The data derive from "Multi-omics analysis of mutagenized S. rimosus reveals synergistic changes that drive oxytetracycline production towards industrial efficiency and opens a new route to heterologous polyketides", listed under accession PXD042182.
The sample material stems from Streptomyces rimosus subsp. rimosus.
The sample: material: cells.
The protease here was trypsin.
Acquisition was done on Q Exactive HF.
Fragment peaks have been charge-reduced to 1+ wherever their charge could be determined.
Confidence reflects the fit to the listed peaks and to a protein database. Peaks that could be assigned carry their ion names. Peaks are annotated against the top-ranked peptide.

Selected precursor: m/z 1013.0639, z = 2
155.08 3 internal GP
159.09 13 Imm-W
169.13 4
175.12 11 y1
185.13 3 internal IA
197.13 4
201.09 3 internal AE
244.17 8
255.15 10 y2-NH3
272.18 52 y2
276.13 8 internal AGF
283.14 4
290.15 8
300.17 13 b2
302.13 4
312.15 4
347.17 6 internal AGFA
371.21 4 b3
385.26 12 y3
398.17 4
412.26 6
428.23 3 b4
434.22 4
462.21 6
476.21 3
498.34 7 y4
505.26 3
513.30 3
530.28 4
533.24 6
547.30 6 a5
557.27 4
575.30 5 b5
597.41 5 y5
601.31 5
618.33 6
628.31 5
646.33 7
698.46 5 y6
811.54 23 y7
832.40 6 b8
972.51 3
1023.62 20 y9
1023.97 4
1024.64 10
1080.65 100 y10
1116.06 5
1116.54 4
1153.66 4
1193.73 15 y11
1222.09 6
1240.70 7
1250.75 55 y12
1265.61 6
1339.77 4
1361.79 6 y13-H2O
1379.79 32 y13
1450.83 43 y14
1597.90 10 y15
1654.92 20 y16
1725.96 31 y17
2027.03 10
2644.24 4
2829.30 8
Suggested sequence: WIAGFAEGIGPDLTVILPR [99%]
Calculated monoisotopic mass: 2024.1095 Da | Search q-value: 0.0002 | Protein match: glycerophosphodiester phosphodiesterase (glpQ3, A0ABY3ZBL2) | Order not fixed by the main ion series: W1-I2, P11-D12